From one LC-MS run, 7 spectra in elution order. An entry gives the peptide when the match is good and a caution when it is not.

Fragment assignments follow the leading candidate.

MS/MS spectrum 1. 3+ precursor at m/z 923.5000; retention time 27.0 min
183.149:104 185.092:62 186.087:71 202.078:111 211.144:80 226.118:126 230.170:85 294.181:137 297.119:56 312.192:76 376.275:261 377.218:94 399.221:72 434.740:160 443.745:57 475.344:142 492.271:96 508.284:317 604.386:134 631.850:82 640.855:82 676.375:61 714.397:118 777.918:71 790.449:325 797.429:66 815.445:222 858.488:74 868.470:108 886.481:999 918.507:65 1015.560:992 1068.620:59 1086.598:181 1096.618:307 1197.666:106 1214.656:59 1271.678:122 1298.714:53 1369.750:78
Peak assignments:
y1 +K(tmt) 376.275
y2 +V 475.344
y3 +E 604.386
y5 +GE 790.449
y6 +Q 918.507
y7 +P 1015.560
y7++ 508.284
y8 +A 1086.598
y10 +GA 1214.656
y11 +G 1271.678
b4 714.397
b10 1298.714
b11 +A 1369.750
y3-NH3++ 294.181
internal PI-CO 183.149
internal SP 185.092
internal QG 186.087
internal PI 211.144
internal PQ 226.118
internal PIT 312.192
internal SPIT 399.221
cleaved tag 230.170
Peptide call: (tmt)-INQESSPITVAQGGAAPQGEEVK(tmt)
Confidence: 98%
Formula: C113[13C]8H200N30[15N]2O41
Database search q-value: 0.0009
Neutral mass: 2767.478 Da
Order not shown by the fragments: I1-E4, S5-V10, G14-A15, G19-E20

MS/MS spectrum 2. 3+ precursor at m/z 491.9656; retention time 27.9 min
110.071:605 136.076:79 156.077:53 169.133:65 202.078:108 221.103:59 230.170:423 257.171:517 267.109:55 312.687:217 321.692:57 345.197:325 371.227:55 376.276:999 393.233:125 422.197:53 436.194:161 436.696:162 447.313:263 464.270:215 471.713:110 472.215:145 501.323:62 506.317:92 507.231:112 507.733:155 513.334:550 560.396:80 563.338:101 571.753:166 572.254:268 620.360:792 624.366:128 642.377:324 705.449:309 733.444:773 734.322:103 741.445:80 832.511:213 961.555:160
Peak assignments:
y1 +K(tmt) 376.276
y2 +H 513.334
y2++ 257.171
y3 +E 642.377
y3++ 321.692
y4 +V 741.445
y4++ 371.227
b1 +(tmt)-Y 393.233
b2 +I 506.317
b3 +G 563.338
b4 +G 620.360
b5 +L 733.444
b6 +V 832.511
b7 +E 961.555
y3-H2O 624.366
y3-H2O++ 312.687
a5 705.449
internal EH 267.109
Imm-H 110.071
Imm-Y 136.076
cleaved tag 230.170
Peptide call: (tmt)-YIGGLVEHK(tmt)
Confidence: 99%
Formula: C63[13C]8H114N14[15N]2O17
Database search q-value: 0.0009
Neutral mass: 1472.875 Da
Order not shown by the fragments: none

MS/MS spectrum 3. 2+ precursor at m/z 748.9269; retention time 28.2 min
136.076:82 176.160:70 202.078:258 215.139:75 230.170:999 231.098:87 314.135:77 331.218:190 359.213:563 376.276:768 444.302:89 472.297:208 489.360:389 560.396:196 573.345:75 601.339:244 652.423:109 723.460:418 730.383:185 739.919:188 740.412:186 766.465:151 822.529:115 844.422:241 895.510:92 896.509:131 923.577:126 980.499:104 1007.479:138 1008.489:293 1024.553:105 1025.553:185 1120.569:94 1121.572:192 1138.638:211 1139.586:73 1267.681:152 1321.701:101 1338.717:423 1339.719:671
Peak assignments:
y1 +K(tmt) 376.276
y2 +L 489.360
y3 +Y 652.423
y4 +N 766.465
y5 +E 895.510
y6 +E 1024.553
b1 +(tmt)-E 359.213
b2 +I 472.297
b3 +E 601.339
b4 +E 730.383
b5 +N 844.422
b6 +Y 1007.479
b7 +L 1120.569
a1 331.218
a2 444.302
a3 573.345
Imm-Y 136.076
cleaved tag 230.170
y5 13C 896.509
b6 13C 1008.489
y6 13C 1025.553
b7 13C 1121.572
Peptide call: (tmt)-EIEENYLK(tmt) with an M+1 precursor
Confidence: 99%
Formula: C62[13C]8H112N12[15N]2O21
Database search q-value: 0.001
Neutral mass: 1495.839 Da (M+1 peak)
Order not shown by the fragments: none

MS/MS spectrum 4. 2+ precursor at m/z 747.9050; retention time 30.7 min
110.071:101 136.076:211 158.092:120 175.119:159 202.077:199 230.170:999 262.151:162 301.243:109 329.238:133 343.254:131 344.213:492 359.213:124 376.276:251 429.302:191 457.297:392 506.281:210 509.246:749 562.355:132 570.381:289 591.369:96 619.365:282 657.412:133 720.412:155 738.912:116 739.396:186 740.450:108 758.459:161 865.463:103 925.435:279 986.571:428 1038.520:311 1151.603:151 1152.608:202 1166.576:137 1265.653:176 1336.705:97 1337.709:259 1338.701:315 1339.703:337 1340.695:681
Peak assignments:
y1 +R 175.119
y4 +YNG 509.246
y8 925.435
y9 +I 1038.520
y10 +I 1151.603
b1 +(tmt)-N 344.213
b2 +I 457.297
b3 +I 570.381
b4 +S 657.412
b5 +T 758.459
b7 +ID 986.571
y1-NH3 158.092
b5-H2O 740.450
a2 429.302
parent-NH3++ 739.396
Imm-Y 136.076
cleaved tag 230.170
y10 13C 1152.608
Peptide call: (tmt)-NIISTIDYNGR
Confidence: 90%
Formula: C62[13C]4H108N17[15N]O21
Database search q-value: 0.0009
Neutral mass: 1493.795 Da
Order not shown by the fragments: I6-D7, Y8-G10

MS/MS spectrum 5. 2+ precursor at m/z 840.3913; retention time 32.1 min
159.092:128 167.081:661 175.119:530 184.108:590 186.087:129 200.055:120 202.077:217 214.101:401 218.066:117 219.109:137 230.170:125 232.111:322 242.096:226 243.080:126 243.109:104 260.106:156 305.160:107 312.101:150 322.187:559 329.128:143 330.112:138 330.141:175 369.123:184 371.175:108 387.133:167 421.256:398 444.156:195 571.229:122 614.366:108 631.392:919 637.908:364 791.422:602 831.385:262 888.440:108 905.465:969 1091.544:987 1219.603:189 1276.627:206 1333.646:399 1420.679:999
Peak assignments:
y1 +R 175.119
y2 +F 322.187
y3 +V 421.256
y5 +PI 631.392
y6 +C(cam) 791.422
y7 +N 905.465
y8 +W 1091.544
y9 +Q 1219.603
y10 +G 1276.627
y11 +G 1333.646
y12 +S 1420.679
b2 +QM 260.106
y2-NH3 305.160
y5-NH3 614.366
y7-NH3 888.440
b2-H2O 242.096
b2-NH3 243.080
b3-H2O 329.128
b3-NH3 330.112
b4-NH3 387.133
b5-NH3 444.156
b6-H2O 571.229
a2 232.111
parent-H2O++ 831.385
internal GQ 186.087
internal GGQ 243.109
internal SGGQ 330.141
internal C(cam)PI 371.175
Imm-W 159.092
Peptide call: QMSGGQWNC(cam)PIVFR
Confidence: 99%
Formula: C73H110N22O20S2
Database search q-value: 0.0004
Neutral mass: 1678.768 Da
Order not shown by the fragments: Q1-M2, P10-I11

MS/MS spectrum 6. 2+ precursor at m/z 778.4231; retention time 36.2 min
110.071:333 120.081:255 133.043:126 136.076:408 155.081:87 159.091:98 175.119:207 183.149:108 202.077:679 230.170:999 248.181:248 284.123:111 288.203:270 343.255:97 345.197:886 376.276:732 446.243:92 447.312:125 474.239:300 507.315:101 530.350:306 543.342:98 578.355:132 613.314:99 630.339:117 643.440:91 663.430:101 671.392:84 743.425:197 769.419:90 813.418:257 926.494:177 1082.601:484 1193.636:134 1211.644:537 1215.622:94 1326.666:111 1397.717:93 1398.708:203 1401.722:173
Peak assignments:
y1 +R 175.119
y6 630.339
y7 +I 743.425
y10 +PIE 1082.601
y11 +E 1211.644
b1 +(tmt)-N(deam) 345.197
b2 +E 474.239
b5 +PIE 813.418
b6 +I 926.494
y6-NH3 613.314
y11-H2O 1193.636
a2 446.243
parent-H2O++ 769.419
cleaved tag 230.170
Peptide call: (tmt)-N(deam)EPIEIPIGMGR
Confidence: 60%
Neutral mass: 1554.832 Da

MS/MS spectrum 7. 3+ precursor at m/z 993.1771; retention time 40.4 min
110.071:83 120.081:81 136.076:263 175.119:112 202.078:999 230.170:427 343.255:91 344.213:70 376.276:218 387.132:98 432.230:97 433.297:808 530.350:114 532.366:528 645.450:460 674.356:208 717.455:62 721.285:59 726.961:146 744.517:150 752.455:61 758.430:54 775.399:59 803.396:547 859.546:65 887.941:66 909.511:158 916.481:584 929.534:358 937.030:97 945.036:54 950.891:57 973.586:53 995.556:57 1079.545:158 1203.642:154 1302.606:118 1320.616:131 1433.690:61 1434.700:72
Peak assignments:
y1 +K(tmt) 376.276
y2 +G 433.297
y3 +V 532.366
y4 +L 645.450
y5 +V 744.517
y6 +D 859.546
y7 +N 973.586
y9 +DD 1203.642
b2 +(tmt)-SD 432.230
b4 +LE 674.356
b5 +E 803.396
b6 +I 916.481
b7 +Y 1079.545
b10 +N(-nh3)GS 1320.616
b11 +L 1433.690
b10-H2O 1302.606
a5 775.399
Imm-Y 136.076
cleaved tag 230.170
b11 13C 1434.700
Peptide call: (tmt)-SDLEEIYN(-nh3)GSLNNLDDNDVLVGK(tmt)
Confidence: 70%
Neutral mass: 2976.509 Da

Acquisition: The sample was obtained from Chryseobacterium sp. P567. The proteins were cleaved with trypsin. Spectra from Orbitrap Exploris 480, fragmentation method HCD.